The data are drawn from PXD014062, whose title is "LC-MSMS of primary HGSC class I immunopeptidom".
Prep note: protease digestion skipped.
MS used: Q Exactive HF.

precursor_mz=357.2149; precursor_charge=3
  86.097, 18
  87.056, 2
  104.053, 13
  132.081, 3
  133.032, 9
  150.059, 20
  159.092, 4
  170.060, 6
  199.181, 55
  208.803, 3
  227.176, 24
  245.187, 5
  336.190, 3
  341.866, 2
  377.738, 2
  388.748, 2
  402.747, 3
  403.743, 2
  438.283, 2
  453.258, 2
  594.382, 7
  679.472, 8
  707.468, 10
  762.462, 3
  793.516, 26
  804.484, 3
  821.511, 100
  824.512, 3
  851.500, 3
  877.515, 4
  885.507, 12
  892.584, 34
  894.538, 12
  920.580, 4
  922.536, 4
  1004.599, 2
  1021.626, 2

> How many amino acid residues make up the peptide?
It has 9 residues.

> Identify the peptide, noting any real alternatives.
RPRLALNVM - very high, 99%

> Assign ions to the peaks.
86.097,immonium L/I
87.056,immonium N
104.053,immonium M
150.059,y1
402.747,b7-NH3²⁺
438.283,int PRLA
594.382,b5
679.472,a6
707.468,b6
793.516,a7
804.484,b7-NH3
821.511,b7
892.584,a8
920.580,b8

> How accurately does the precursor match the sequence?
The computed m/z is 357.2148; the error is therefore +0.2 ppm.

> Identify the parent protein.
Lipid scramblase CLPTM1L (CLPTM1L, Q96KA5), residues 171 to 179.